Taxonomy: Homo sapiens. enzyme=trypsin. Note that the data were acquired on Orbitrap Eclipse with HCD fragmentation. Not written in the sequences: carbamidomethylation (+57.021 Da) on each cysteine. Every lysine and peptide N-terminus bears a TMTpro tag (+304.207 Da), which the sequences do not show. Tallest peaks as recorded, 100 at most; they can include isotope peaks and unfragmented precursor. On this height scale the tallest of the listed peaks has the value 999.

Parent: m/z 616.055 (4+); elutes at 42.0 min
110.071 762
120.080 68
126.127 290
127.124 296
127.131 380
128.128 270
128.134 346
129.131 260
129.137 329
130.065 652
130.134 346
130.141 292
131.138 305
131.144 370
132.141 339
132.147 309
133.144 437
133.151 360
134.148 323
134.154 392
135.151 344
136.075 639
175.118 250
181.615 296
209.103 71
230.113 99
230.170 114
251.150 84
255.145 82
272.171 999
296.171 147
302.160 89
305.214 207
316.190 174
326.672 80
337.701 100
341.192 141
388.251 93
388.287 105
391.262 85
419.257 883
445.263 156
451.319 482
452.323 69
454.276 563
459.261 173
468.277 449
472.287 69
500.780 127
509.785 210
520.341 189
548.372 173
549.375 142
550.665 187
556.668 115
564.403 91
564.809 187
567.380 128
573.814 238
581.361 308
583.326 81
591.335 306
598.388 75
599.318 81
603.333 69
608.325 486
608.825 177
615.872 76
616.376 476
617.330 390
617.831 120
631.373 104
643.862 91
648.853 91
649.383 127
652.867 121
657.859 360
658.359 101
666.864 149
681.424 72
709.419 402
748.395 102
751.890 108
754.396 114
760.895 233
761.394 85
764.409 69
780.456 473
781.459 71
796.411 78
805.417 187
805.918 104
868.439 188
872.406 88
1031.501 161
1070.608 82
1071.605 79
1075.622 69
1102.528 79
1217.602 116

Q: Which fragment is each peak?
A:
175.118 → y1 +R
272.171 → y2 +P
468.277 → b1 +Y
581.361 → b2 +L
709.419 → b3 +Q
780.456 → b4 +A
459.261 → b5²⁺ +H
509.785 → b6²⁺ +T
573.814 → b7²⁺ +Q
666.864 → b9²⁺ +SV
748.395 → b10²⁺ +Y
805.417 → b11²⁺ +N
255.145 → y2-NH3
341.192 → y3-H3PO4
454.276 → y4-H3PO4
591.335 → y5-H3PO4
296.171 → y5-H3PO4²⁺
754.396 → y6-H3PO4
868.439 → y7-H3PO4
1031.501 → y8-H3PO4
1217.602 → y10-H3PO4
500.780 → b6-H2O²⁺
564.809 → b7-H2O²⁺
608.325 → b8-H2O²⁺
657.859 → b9-H2O²⁺
796.411 → b11-H2O²⁺
681.424 → a3
209.103 → internal AH
230.113 → internal TQ
251.150 → internal HL
110.071 → imm(H)
136.075 → imm(Y)
305.214 → cleaved tag
126.127 → reporter ion
127.124 → reporter ion
127.131 → reporter ion
128.128 → reporter ion
128.134 → reporter ion
129.131 → reporter ion
129.137 → reporter ion
130.134 → reporter ion
130.141 → reporter ion
131.138 → reporter ion
131.144 → reporter ion
132.141 → reporter ion
132.147 → reporter ion
133.144 → reporter ion
133.151 → reporter ion
134.148 → reporter ion
134.154 → reporter ion
135.151 → reporter ion
608.825 → b8-H2O²⁺ M+1
658.359 → b9-H2O²⁺ M+1
781.459 → b4 M+1
805.918 → b11²⁺ M+1

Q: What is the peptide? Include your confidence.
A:
- YLQAHTQSVYNYHLS[Phospho]PR, probability 99%

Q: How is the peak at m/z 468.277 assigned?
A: m/z 468.277 is identified as b1, representing the first residue (Y), charge 1+.

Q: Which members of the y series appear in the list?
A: y1 and y2.

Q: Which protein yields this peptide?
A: ETS domain-containing transcription factor ERF (ERF, P50548), residues 313 to 329.

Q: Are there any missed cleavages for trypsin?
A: No, none.